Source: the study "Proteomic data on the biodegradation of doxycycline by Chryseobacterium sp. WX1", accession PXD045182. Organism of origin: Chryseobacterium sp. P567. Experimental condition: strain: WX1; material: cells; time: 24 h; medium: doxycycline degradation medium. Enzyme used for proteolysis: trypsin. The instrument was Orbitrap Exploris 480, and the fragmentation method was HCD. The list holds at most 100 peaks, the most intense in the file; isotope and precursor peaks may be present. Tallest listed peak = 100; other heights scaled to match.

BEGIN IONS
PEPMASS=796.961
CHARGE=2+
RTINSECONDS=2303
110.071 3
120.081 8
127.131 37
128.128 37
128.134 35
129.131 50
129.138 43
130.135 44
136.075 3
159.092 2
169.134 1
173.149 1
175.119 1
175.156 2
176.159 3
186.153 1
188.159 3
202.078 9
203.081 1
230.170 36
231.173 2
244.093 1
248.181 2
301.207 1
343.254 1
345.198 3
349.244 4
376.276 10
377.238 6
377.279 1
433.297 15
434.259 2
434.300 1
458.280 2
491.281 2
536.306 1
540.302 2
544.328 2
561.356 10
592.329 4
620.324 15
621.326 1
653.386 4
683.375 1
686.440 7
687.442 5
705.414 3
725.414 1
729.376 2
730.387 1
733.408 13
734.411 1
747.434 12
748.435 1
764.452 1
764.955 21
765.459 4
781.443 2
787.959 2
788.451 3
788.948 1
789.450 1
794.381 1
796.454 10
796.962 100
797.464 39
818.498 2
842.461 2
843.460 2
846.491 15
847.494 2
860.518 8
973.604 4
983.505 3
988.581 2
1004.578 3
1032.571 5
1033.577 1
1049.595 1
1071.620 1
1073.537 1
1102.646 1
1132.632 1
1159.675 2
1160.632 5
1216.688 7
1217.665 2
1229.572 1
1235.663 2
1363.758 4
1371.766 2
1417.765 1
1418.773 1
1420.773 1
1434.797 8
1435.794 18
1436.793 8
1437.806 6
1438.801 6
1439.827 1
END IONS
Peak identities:
* 376.276 = y1 +K[+229.1629]
* 433.297 = y2 +G
* 561.356 = y3 +Q
* 747.434 = y4 +W
* 860.518 = y5 +L
* 973.604 = y6 +I
* 1102.646 = y7 +E
* 1159.675 = y8 +G
* 1216.688 = y9 +G
* 377.238 = b1 +[+229.1629]-F
* 434.259 = b2 +G
* 491.281 = b3 +G
* 620.324 = b4 +E
* 733.408 = b5 +I
* 846.491 = b6 +L
* 1032.571 = b7 +W
* 1160.632 = b8 +Q
* 544.328 = y3-NH3
* 349.244 = a1
* 592.329 = a4
* 705.414 = a5
* 818.498 = a6
* 1004.578 = a7
* 1132.632 = a8
* 787.959 = precursor-H2O²⁺
* 788.451 = precursor-NH3²⁺
* 796.962 = precursor²⁺
* 244.093 = int GGE
* 120.081 = Imm-F
* 159.092 = Imm-W
* 230.170 = tag ion
* 127.131 = reporter ion
* 128.128 = reporter ion
* 128.134 = reporter ion
* 129.131 = reporter ion
* 129.138 = reporter ion
* 130.135 = reporter ion
* 231.173 = tag ion isotope
* 377.279 = y1 isotope
* 434.300 = y2 isotope
* 621.326 = b4 isotope
* 734.411 = b5 isotope
* 748.435 = y4 isotope
* 788.948 = precursor-NH3²⁺ isotope
* 789.450 = precursor-NH3²⁺ 2nd isotope
* 797.464 = precursor²⁺ isotope
* 847.494 = b6 isotope
* 1033.577 = b7 isotope
Putative peptide: [+229.1629]-FGGEILWQGK[+229.1629] 99%
PTMs: a TMT 6/10/11-plex tag on the N-terminus and a TMT 6/10/11-plex tag on K10
Molecular formula: C70[13C]8H119N15[15N]2O18
Theoretical neutral mass: 1591.9128 Da
Matched intensity: 78%
Neutral mass: 1591.907 Da
Stretches of unproven order: none